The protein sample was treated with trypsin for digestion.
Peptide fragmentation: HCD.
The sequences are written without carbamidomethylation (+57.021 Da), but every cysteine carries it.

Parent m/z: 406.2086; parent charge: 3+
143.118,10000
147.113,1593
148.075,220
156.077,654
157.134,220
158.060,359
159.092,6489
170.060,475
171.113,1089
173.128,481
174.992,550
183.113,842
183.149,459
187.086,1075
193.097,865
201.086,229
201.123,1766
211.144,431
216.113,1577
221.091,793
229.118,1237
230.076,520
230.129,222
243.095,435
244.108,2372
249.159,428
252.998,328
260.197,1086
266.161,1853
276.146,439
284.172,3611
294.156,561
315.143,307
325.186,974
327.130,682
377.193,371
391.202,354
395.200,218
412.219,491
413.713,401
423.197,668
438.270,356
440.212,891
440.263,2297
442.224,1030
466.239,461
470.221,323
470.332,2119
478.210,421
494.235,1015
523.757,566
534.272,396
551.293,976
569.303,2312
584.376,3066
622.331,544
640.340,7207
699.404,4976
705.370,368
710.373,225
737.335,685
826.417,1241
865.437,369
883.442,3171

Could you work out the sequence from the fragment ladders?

Neutral mass 1215.604 Da (precursor m/z 406.2086, 3+).

From the C-terminus, the y series, with water plus one proton (19.018) as its origin:
y1 147.113: +128.095 = K
y2 284.172: +137.059 = H
y ion 440.263: +156.091 = a gap (could be R, or G + V, in either order)
y ion 569.303: +129.040 = E
y ion 640.340: +71.037 = A
y ion 826.417: +186.077 = W
y ion 883.442: +57.025 = G
Step from the final y ion to the whole peptide (MH+): 333.17 = a gap (residues unknown)

b ladder (N-terminus first), start = proton (1.007):
b2 171.113: +170.106 = a gap (could be A + V, or G + L/I, in either order)
b4 391.202: +220.089 = a gap (could be G + Y, in either order)

Joining the ladders at b 171.113 and y 883.442: 163.06 = Y

Sequence with mass gaps: [170.106 Da]YGWAE[156.091 Da]HK.

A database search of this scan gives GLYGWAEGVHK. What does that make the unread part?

The gap of 170.106 is GL, calculated 170.106.
The gap of 156.091 is GV, calculated 156.090.
The peptide's calculated mass is 1215.604 Da.

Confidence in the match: 0.99
Peak assignments:
y1 147.113
y2 284.172
y4 440.263
y5 569.303
y6 640.340
y7 826.417
y7(2+) 413.713
y8 883.442
y8(2+) 442.224
y9(2+) 523.757
b2 171.113
b4 391.202
y2-H2O 266.161
y5-H2O 551.293
y6-H2O 622.331
y8-H2O 865.437
a2 143.118
internal YG-CO 193.097
internal AE 201.086
internal GW-CO 216.113
internal YG 221.091
internal GW 244.108
internal GVH 294.156
internal GWA 315.143
internal EGVH 423.197
internal YGWA 478.210
immonium W 159.092
Likely co-fragmented peptide: LDNPILK, 2+, precursor 406.75. Ions: b2 229.118, y2 260.197, b4 440.212, y4 470.332, y5 584.376, y6 699.404